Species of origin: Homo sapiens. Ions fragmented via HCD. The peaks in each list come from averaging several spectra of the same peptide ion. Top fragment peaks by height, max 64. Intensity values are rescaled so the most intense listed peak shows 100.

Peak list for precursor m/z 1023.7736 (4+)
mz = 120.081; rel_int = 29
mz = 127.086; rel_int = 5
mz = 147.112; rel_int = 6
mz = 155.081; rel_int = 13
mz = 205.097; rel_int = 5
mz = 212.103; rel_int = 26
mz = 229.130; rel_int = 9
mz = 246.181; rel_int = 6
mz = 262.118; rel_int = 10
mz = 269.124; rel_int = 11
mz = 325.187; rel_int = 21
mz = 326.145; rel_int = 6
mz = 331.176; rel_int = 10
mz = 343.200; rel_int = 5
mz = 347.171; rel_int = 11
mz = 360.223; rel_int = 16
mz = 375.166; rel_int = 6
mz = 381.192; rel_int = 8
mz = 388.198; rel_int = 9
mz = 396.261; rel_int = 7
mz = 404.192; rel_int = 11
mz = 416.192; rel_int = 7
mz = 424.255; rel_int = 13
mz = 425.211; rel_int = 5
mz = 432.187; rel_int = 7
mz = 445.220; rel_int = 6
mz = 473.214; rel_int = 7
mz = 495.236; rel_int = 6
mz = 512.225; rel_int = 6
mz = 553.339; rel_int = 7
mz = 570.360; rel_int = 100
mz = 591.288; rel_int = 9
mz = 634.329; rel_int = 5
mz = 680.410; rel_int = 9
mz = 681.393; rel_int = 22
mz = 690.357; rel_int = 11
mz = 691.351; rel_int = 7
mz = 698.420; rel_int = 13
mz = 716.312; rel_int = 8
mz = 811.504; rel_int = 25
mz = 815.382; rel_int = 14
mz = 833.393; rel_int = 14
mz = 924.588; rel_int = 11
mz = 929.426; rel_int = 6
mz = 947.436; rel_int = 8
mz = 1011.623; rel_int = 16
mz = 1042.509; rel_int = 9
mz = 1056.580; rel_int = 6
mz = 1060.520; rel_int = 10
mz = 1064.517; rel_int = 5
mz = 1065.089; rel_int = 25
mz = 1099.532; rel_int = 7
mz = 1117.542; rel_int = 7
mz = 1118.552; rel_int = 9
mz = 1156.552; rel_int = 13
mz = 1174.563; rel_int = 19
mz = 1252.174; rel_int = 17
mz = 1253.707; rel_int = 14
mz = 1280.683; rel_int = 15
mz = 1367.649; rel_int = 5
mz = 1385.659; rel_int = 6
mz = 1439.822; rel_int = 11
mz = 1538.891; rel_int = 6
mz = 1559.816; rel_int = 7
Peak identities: 147.112: y1 +K | 246.181: y2 +V | 360.223: y3 +N | 570.360: y5 +PL | 698.420: y6 +Q | 811.504: y7 +L | 924.588: y8 +L | 1011.623: y9 +S | 1439.822: y13 | 1538.891: y14 +V | 1065.089: y20++ | 1252.174: y24++ | 1280.683: y25++ +G | 205.097: b2 +FG | 262.118: b3 +G | 833.393: b10 | 947.436: b12 +GG | 1060.520: b13 +L | 1117.542: b14 +G | 1174.563: b15 +G | 1385.659: b18 +PGG | 343.200: y3-NH3 | 553.339: y5-NH3 | 681.393: y6-NH3 | 1056.580: y20-NH3++ | 716.312: b9-H2O | 815.382: b10-H2O | 929.426: b12-H2O | 1042.509: b13-H2O | 1099.532: b14-H2O | 1156.552: b15-H2O | 1367.649: b18-H2O | 127.086: internal GP-CO | 155.081: internal GP | 212.103: internal GGP | 269.124: internal GGPG | 325.187: internal PLN | 375.166: internal PGGY | 416.192: internal PGGFG | 424.255: internal PLNV | 425.211: internal PGGVGG | 591.288: internal PGGIHE | 120.081: imm(F) | 1118.552: b14 isotope
Peptide call: FGGFGGPGGVGGLGGPGGFGPGGYPGGIHEVSVNQSLLQPLNVK
Probability: 99%
Theoretical neutral mass: 4091.0653 Da
Backbone bonds with an ion: 21 of 43
Protein match: Keratin, type II cytoskeletal 2 epidermal (KRT2, P35908)
Location: 123-166
Stretches of unproven order: F1-G2, F4-V10, P16-G18, P21-Y24, P25-E30, S32-Q35, P40-L41